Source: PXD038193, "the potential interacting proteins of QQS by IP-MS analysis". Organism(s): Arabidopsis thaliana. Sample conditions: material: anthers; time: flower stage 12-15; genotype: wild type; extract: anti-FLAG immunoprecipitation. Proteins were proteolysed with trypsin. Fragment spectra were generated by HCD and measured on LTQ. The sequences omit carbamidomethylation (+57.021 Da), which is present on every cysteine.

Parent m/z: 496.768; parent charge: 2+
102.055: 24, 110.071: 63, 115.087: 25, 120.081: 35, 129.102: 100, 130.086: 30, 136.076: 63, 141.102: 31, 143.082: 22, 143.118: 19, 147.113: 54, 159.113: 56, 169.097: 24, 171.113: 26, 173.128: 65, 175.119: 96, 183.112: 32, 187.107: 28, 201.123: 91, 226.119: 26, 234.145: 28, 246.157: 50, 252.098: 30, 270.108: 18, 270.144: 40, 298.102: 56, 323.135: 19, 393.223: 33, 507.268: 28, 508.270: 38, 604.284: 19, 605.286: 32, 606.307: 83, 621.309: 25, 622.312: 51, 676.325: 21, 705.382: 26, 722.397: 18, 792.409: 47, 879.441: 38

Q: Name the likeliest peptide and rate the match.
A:
1. LSSVGSVESK [99%]

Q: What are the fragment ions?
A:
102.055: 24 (E immonium), 110.071: 63 (?), 115.087: 25 (?), 120.081: 35 (?), 129.102: 100 (y_1-H2O), 130.086: 30 (y_1-NH3), 136.076: 63 (?), 141.102: 31 (?), 143.082: 22 (?), 143.118: 19 (?), 147.113: 54 (y_1), 159.113: 56 (?), 169.097: 24 (?), 171.113: 26 (?), 173.128: 65 (a_2), 175.119: 96 (?), 183.112: 32 (b_2-H2O), 187.107: 28 (?), 201.123: 91 (b_2), 226.119: 26 (?), 234.145: 28 (y_2), 246.157: 50 (?), 252.098: 30 (?), 270.108: 18 (?), 270.144: 40 (b_3-H2O), 298.102: 56 (?), 323.135: 19 (?), 393.223: 33 (?), 507.268: 28 (?), 508.270: 38 (?), 604.284: 19 (?), 605.286: 32 (?), 606.307: 83 (y_6), 621.309: 25 (?), 622.312: 51 (?), 676.325: 21 (?), 705.382: 26 (y_7), 722.397: 18 (?), 792.409: 47 (y_8), 879.441: 38 (y_9)

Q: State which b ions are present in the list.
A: b2.

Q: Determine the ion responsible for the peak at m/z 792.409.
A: The signal at m/z 792.409 corresponds to y_8, namely the last 8 residues (SVGSVESK), charge 1+.